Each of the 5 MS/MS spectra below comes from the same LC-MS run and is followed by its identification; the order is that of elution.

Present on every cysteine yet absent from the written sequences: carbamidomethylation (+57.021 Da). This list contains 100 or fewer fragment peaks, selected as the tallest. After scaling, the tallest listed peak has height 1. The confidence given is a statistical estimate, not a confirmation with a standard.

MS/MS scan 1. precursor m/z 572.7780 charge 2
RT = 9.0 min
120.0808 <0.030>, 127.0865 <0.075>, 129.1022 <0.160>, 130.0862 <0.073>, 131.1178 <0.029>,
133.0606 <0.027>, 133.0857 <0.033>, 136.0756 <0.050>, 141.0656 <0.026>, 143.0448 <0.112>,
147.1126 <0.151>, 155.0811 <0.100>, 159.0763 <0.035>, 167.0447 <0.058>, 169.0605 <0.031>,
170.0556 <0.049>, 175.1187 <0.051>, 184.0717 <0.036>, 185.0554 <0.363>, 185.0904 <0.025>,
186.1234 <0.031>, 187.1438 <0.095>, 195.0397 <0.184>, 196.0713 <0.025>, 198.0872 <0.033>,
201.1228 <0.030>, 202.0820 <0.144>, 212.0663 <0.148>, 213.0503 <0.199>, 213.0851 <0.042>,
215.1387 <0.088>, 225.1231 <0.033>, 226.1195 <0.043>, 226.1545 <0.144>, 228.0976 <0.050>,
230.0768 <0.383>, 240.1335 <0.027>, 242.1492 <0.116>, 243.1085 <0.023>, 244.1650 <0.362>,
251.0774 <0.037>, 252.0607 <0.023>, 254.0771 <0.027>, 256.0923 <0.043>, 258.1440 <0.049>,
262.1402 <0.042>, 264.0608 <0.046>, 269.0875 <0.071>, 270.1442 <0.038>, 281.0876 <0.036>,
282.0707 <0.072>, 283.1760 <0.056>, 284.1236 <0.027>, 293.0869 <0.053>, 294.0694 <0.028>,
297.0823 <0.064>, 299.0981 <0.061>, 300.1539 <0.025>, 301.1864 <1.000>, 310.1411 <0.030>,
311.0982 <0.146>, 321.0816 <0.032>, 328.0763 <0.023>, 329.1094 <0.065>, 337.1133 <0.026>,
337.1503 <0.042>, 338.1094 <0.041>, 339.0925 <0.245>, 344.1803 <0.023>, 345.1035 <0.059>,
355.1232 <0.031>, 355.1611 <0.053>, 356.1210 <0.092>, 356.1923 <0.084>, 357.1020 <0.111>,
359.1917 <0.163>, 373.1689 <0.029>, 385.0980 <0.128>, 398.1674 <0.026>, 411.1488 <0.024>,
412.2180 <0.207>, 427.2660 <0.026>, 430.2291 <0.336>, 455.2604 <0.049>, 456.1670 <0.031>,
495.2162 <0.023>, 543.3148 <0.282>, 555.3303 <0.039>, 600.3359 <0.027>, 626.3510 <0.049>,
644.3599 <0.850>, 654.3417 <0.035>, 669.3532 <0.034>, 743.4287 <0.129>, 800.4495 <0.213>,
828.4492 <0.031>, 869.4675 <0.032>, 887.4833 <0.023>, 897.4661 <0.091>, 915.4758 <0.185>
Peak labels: 127.0865 internal GP-CO | 129.1022 y1-H2O | 130.0862 y1-NH3 | 147.1126 y1 | 155.0811 internal GP | 187.1438 internal TL-CO | 201.1228 internal VT | 202.0820 a2 | 212.0663 b2-H2O | 213.0503 b2-NH3 | 215.1387 internal TL | 226.1545 y2-H2O | 230.0768 b2 | 240.1335 internal GVT-H2O | 244.1650 y2 | 258.1440 internal GVT | 283.1760 y3-H2O | 284.1236 internal EGP | 300.1539 internal LEG | 301.1864 y3 | 328.0763 b3-NH3 | 344.1803 internal TLE | 345.1035 b3 | 373.1689 internal S(fo)GVT | 385.0980 b4-NH3 | 412.2180 y4-H2O | 430.2291 y4 | 543.3148 y5 | 626.3510 y6-H2O | 644.3599 y6 | 743.4287 y7 | 800.4495 y8 | 897.4661 y9-H2O | 915.4758 y9
Hits:
1. DNS(fo)GVTLEGPK 90%
Monoisotopic mass: 1143.5408 Da | Precursor mass error: +0.6 ppm

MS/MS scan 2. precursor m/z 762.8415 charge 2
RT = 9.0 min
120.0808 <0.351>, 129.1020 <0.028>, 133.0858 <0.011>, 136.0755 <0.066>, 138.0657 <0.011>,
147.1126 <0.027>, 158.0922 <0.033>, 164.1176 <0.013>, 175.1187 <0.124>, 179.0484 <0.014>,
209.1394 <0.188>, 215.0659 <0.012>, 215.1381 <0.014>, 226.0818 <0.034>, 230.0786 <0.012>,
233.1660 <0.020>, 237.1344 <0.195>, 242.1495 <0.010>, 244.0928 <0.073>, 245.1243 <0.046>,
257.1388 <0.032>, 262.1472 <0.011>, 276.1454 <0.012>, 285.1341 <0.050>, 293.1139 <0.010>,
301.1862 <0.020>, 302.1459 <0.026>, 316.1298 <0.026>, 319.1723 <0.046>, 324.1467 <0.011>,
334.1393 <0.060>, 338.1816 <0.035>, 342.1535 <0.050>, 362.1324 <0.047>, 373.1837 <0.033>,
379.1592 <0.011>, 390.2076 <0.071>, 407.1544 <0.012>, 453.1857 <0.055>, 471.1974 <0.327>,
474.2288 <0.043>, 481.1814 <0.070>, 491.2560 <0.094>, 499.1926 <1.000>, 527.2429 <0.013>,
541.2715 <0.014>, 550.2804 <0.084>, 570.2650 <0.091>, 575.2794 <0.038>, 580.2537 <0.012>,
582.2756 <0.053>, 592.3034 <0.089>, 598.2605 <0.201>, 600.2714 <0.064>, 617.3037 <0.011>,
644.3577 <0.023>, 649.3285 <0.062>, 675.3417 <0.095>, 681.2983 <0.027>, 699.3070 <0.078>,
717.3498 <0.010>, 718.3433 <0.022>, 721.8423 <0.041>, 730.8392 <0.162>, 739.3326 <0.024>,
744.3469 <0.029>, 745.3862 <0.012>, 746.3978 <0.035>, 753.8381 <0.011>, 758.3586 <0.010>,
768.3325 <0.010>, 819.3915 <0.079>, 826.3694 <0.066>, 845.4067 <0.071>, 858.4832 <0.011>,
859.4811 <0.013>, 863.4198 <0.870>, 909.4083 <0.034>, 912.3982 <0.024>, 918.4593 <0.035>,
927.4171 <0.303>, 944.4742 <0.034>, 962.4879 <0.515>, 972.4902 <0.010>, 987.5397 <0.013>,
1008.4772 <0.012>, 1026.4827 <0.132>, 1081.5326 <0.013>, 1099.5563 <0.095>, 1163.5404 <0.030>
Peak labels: 120.0808 immonium F | 158.0922 y1-NH3 | 175.1187 y1 | 209.1394 internal HV-CO | 215.0659 b2 | 237.1344 internal HV | 245.1243 y2-NH3 | 257.1388 internal FH-CO | 262.1472 y2 | 285.1341 internal FH | 302.1459 y3-NH3 | 319.1723 y3 | 334.1393 a3 | 338.1816 internal HVT | 342.1535 internal GFH | 362.1324 b3 | 373.1837 y4-NH3 | 390.2076 y4 | 471.1974 a4 | 474.2288 y5-NH3 | 481.1814 b4-H2O | 491.2560 y5 | 499.1926 b4 | 550.2804 y11-CH4SO++ | 570.2650 a5 | 575.2794 y6-NH3 | 580.2537 b5-H2O | 582.2756 y11++ | 592.3034 y6 | 598.2605 b5 | 675.3417 y7-CH4SO | 681.2983 b6-H2O | 699.3070 b6 | 730.8392 p-CH4SO++ | 739.3326 y7 | 753.8381 p-H2O++ | 768.3325 b7-H2O | 826.3694 y8 | 863.4198 y9-CH4SO | 909.4083 y9-H2O | 927.4171 y9 | 962.4879 y10-CH4SO | 1008.4772 y10-H2O | 1026.4827 y10 | 1163.5404 y11
Hits:
1. (fo)-EGFHVTSM(ox)TTAGSR 90%
Monoisotopic mass: 1523.6675 Da | Precursor mass error: +0.6 ppm

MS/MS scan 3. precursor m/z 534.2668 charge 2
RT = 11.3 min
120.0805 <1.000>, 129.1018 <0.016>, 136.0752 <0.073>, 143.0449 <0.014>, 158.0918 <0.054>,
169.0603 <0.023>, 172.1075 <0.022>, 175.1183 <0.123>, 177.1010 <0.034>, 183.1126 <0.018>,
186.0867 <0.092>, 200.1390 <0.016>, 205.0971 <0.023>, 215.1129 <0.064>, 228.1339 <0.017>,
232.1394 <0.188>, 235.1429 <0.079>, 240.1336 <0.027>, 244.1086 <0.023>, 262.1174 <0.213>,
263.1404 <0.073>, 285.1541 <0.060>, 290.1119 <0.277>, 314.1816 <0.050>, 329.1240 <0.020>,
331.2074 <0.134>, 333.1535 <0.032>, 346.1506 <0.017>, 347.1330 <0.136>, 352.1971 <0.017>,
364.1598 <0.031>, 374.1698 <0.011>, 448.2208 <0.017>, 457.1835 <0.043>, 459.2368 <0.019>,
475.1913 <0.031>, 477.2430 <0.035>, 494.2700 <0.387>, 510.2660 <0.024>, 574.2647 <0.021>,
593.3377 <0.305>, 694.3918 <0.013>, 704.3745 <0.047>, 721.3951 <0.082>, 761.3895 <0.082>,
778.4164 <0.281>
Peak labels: 120.0805 immonium F | 136.0752 immonium Y | 143.0449 b2 | 158.0918 y1-NH3 | 175.1183 y1 | 177.1010 internal GF-CO | 186.0867 internal GQ | 200.1390 internal QV-CO | 205.0971 internal GF | 215.1129 y2-NH3 | 228.1339 internal QV | 232.1394 y2 | 262.1174 a3 | 285.1541 internal GQV | 290.1119 b3 | 314.1816 y3-NH3 | 329.1240 b4-H2O | 331.2074 y3 | 333.1535 internal FGQ | 347.1330 b4 | 457.1835 b5-H2O | 475.1913 b5 | 477.2430 y4-NH3 | 494.2700 y4 | 574.2647 b6 | 593.3377 y5 | 704.3745 y6-NH3 | 721.3951 y6 | 761.3895 y7-NH3 | 778.4164 y7
Hits:
1. (fo)-GGFGQVYVGR 90%
Monoisotopic mass: 1066.5196 Da | Precursor mass error: -0.5 ppm

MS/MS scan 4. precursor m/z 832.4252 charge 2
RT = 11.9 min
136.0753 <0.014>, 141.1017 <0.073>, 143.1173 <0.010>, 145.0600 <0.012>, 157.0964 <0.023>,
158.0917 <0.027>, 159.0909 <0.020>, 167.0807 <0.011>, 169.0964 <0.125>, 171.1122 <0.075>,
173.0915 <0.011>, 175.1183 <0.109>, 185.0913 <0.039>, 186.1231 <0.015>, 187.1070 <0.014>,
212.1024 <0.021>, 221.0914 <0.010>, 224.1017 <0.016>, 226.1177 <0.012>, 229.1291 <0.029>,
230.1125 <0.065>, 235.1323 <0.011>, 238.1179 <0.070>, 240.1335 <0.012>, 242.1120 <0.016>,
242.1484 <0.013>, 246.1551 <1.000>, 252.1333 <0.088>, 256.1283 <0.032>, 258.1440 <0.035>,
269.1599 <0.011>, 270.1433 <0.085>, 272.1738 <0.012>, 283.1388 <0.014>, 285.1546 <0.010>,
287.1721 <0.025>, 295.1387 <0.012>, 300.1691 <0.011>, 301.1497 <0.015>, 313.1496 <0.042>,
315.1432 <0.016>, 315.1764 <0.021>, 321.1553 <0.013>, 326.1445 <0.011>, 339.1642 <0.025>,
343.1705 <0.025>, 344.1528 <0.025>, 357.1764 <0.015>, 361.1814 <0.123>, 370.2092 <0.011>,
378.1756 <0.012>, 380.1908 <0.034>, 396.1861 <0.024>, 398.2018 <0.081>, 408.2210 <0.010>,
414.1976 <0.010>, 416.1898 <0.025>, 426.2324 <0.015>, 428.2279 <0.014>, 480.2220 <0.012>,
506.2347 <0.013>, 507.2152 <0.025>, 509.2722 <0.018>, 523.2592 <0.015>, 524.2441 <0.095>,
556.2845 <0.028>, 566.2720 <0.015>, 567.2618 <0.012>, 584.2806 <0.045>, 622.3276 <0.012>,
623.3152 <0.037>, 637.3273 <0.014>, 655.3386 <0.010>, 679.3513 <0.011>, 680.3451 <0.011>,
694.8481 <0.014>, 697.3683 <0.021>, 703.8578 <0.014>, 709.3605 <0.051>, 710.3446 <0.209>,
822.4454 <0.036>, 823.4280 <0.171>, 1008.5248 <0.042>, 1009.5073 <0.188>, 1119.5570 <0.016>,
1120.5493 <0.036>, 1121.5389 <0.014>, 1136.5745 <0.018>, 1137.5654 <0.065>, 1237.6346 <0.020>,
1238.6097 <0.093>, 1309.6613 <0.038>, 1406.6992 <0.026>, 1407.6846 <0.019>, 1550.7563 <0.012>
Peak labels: 136.0753 immonium Y | 141.1017 internal PA-CO | 143.1173 a2 | 145.0600 internal GS | 157.0964 internal SP-CO | 158.0917 y1-NH3 | 159.0909 immonium W | 167.0807 internal SP-H2O | 169.0964 internal PA | 171.1122 b2 | 173.0915 internal AT | 175.1183 y1 | 185.0913 internal SP | 187.1070 internal SV | 212.1024 internal TQ-H2O | 224.1017 internal GSP-H2O | 229.1291 y2-NH3 | 230.1125 internal TQ | 238.1179 internal SPA-H2O | 240.1335 b3-H2O | 242.1120 internal GSP | 246.1551 y2 | 252.1333 internal PAT-H2O | 256.1283 internal SPA | 258.1440 b3 | 270.1433 internal PAT | 272.1738 internal WI-CO | 283.1388 internal ATQ-H2O | 300.1691 internal WI | 301.1497 internal ATQ | 313.1496 internal GSPA | 315.1432 internal QW | 343.1705 y3-H2O | 344.1528 y3-NH3 | 357.1764 internal SPAT | 361.1814 y3 | 398.2018 internal PATQ | 408.2210 b5-H2O | 416.1898 internal TQW | 426.2324 b5 | 428.2279 internal QWI | 506.2347 y4-H2O | 507.2152 y4-NH3 | 509.2722 b6-H2O | 524.2441 y4 | 584.2806 internal PATQW | 623.3152 y5 | 637.3273 b7-H2O | 655.3386 b7 | 694.8481 y12-H2O++ | 697.3683 internal PATQWI | 703.8578 y12++ | 710.3446 y6 | 823.4280 y7 | 1009.5073 y8 | 1119.5570 y9-H2O | 1137.5654 y9 | 1238.6097 y10 | 1406.6992 y12 | 1550.7563 y14
Hits:
1. IGSPATQWISVYN(deam)AR 99%
Monoisotopic mass: 1662.8366 Da | Precursor mass error: -0.4 ppm

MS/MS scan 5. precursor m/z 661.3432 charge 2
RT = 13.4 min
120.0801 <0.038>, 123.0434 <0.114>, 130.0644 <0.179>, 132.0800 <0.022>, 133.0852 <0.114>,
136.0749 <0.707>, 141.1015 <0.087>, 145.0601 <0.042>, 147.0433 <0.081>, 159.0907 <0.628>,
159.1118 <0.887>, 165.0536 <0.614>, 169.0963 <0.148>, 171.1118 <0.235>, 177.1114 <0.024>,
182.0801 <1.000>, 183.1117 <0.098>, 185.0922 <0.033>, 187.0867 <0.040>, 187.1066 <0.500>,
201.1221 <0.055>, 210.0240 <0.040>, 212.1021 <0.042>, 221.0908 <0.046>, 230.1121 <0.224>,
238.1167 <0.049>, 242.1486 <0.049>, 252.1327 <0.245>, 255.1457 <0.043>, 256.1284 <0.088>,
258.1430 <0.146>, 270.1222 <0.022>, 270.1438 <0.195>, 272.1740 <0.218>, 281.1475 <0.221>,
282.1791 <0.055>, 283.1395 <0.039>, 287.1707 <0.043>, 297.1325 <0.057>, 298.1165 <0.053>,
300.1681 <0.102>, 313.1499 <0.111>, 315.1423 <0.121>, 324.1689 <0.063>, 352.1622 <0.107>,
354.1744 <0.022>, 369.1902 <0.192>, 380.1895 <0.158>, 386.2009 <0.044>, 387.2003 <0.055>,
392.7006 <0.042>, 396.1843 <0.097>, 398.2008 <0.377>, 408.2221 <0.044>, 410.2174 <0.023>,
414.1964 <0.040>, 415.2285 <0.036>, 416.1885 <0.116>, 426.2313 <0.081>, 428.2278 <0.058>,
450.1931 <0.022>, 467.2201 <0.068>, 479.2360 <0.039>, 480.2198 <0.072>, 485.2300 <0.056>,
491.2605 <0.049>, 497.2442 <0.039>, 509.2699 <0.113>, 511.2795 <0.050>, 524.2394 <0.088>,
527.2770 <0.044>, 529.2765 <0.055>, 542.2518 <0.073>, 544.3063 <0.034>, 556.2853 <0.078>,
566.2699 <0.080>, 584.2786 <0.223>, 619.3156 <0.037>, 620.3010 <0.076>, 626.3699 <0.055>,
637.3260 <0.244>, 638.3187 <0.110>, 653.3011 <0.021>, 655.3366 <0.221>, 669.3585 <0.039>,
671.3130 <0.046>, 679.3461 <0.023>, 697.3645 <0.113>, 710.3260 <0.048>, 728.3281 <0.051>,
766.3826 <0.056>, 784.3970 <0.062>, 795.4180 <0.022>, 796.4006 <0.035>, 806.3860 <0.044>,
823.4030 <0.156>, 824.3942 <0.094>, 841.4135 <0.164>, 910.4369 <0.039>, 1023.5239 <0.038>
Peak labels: 136.0749 immonium Y | 159.0907 immonium W | 171.1118 b2 | 182.0801 y1 | 238.1167 internal SPA-H2O | 252.1327 internal PAT-H2O | 256.1284 internal SPA | 258.1430 b3 | 270.1438 internal PAT | 281.1475 y2 | 313.1499 internal GSPA | 369.1902 internal WIS-H2O | 387.2003 internal WIS | 398.2008 internal PATQ | 408.2221 b5-H2O | 416.1885 internal TQW | 426.2313 b5 | 428.2278 internal QWI | 509.2699 b6-H2O | 527.2770 b6 | 529.2765 internal TQWI | 584.2786 internal PATQW | 637.3260 b7-H2O | 655.3366 b7 | 697.3645 internal PATQWI | 823.4030 b8-H2O | 824.3942 b8-NH3 | 841.4135 b8 | 1023.5239 b10-H2O
Hits:
1. IGSPATQWISVY 99%
Monoisotopic mass: 1320.6714 Da | Precursor mass error: +0.3 ppm | Cleavage: one end was not made by the enzyme

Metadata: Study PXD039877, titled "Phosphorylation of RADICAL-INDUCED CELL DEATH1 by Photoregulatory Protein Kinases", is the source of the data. The sample analysed here came from Arabidopsis thaliana. In vitro kinase assay with GST-RCD1 and GST-PPKs; SDS-PAGE, in-gel trypsin digestion, TiO2 phosphopeptide enrichment. Recorded for this sample: material: recombinant GST-RCD1 protein; treatment: in vitro kinase assay with GST-PPK3; extract: TiO2 phosphopeptide enrichment. For digestion, trypsin was used. The instrument in this experiment was Q Exactive HF; ions were fragmented by HCD.